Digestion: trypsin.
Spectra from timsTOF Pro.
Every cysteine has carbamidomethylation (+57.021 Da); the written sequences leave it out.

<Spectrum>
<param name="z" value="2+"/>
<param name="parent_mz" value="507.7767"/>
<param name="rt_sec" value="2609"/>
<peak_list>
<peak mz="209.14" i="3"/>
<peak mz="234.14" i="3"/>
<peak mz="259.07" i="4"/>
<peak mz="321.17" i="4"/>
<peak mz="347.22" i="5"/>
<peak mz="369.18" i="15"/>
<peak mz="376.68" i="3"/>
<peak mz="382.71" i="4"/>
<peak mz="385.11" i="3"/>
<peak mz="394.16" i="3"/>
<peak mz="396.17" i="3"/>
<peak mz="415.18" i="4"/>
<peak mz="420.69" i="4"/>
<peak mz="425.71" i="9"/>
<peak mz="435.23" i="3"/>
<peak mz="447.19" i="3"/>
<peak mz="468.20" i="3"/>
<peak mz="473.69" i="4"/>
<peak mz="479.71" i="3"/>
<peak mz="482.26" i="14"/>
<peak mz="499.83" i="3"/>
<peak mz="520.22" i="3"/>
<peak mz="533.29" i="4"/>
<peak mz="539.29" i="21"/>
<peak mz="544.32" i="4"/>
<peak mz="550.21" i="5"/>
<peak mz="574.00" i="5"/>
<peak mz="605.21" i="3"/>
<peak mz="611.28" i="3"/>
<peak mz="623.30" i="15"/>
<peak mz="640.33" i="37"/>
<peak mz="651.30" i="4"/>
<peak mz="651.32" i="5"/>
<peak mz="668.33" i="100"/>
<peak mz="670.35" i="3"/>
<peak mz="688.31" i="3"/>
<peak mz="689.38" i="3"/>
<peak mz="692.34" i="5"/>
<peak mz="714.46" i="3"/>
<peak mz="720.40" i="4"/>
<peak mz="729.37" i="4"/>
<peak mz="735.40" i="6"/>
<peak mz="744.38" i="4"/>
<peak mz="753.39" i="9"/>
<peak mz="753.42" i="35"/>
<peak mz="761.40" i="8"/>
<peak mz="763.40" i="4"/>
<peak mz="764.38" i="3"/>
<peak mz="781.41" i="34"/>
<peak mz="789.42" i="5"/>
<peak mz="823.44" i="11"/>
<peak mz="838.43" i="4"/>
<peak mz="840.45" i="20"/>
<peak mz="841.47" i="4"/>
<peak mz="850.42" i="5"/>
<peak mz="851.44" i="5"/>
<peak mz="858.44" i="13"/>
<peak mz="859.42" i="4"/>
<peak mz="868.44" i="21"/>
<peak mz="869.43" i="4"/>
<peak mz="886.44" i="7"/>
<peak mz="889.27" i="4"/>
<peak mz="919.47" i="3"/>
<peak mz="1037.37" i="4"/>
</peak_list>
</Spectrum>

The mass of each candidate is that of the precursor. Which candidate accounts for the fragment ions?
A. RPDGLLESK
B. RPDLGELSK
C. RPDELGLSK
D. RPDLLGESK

Option B. Match counts for b and y ions: 7 for A, 10 for B, 7 for C and 8 for D.

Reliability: 99%
Annotated peaks:
  234.14 y2
  347.22 y3
  369.18 b3
  415.18 internal-DLGE
  425.71 b8-H2O^2+
  482.26 b4
  533.29 y5
  539.29 b5
  640.33 a6
  651.30 b6-NH3
  668.33 b6
  744.38 y7-NH3
  753.42 a7
  761.40 y7
  763.40 b7-H2O
  764.38 b7-NH3
  781.41 b7
  840.45 a8
  850.42 b8-H2O
  858.44 y8
  868.44 b8